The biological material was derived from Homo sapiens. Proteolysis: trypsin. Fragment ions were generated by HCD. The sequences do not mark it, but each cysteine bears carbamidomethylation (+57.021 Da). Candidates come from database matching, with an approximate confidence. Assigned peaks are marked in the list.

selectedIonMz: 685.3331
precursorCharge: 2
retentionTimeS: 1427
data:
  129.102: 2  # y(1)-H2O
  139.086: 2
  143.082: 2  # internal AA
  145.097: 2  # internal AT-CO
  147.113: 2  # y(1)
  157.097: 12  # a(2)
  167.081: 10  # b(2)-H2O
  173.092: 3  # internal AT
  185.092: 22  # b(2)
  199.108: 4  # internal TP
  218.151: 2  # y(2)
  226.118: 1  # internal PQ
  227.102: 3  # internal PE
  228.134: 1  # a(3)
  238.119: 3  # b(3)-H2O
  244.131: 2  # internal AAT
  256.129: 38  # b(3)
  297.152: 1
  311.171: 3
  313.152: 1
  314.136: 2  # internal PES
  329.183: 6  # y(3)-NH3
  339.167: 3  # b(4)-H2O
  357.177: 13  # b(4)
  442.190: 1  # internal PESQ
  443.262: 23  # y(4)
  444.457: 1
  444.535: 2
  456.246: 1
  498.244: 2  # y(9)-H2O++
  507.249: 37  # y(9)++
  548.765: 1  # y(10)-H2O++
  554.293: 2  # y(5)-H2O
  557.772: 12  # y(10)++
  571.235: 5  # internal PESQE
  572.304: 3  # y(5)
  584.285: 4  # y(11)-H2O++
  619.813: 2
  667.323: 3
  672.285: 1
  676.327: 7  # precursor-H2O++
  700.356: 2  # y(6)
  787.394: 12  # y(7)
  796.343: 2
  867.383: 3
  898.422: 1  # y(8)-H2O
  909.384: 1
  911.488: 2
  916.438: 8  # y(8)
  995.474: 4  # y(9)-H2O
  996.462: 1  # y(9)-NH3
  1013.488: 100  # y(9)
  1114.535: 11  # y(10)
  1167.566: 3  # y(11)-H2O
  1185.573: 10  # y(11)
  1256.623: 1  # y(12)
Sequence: [Acetyl]-AAATPESQEPQAK
How sure: very strong
Formula: C57H92N16O23 | Precursor mass error: -0.3 ppm | Share of listed intensity explained: 94% | Bond coverage: 11 of 12 | Source protein: MARCKS-related protein (MARCKSL1, P49006) | Protein positions: 145-157 | Stretches of unproven order: P10-Q11